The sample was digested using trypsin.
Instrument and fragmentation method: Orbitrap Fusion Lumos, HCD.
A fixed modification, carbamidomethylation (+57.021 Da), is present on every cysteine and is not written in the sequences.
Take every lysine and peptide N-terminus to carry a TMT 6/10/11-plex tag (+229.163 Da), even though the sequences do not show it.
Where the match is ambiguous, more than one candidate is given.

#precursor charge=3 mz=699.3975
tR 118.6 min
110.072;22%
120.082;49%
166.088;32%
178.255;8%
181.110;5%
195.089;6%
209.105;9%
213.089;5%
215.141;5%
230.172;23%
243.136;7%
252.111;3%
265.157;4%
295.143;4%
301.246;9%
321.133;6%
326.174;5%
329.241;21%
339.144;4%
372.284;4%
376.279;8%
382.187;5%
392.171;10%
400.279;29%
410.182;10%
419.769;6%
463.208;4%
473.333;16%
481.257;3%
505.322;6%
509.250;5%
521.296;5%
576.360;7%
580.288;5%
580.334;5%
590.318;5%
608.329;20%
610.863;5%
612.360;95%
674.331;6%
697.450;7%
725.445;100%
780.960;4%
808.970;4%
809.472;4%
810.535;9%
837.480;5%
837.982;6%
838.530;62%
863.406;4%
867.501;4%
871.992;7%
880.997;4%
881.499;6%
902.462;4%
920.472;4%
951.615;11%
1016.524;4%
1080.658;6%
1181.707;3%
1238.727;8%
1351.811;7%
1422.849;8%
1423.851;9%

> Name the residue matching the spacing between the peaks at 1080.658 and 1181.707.
The spacing of 101.049 matches threonine (T), whose residue mass is 101.048.

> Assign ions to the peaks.
- 110.072: H immonium
- 120.082: F immonium
- 166.088: y1
- 181.110: AH-CO internal
- 195.089: HG internal
- 209.105: AH internal
- 213.089: PD internal
- 215.141: IE-CO internal
- 230.172: whole tag
- 243.136: IE internal
- 252.111: HGG internal
- 265.157: y2
- 301.246: a1
- 326.174: PDL internal
- 329.241: b1
- 339.144: HGGS internal
- 372.284: a2
- 400.279: b2
- 612.360: b4
- 674.331: y7
- 697.450: a5
- 725.445: b5
- 808.970: b14²⁺
- 809.472: b14²⁺ M+1
- 810.535: a6
- 837.480: b15²⁺
- 837.982: b15²⁺ M+1
- 838.530: b6
- 871.992: b16-H2O²⁺
- 880.997: b16²⁺
- 881.499: b16²⁺ M+1
- 951.615: b7
- 1016.524: y11
- 1080.658: b8
- 1181.707: b9
- 1238.727: b10
- 1351.811: b11
- 1422.849: b12
- 1423.851: b12 M+1

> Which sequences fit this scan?
VAPDLIIETGIAHGGSAVF, firm

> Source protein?
Cephalosporin hydroxylase (Dhaf_4184, B8FTV0), residues 69 to 87.

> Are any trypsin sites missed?
It has none.

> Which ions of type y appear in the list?
y1, y2, y7 and y11.

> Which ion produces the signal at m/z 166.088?
The signal at m/z 166.088 is annotated y1: the last residue (F), charge 1+.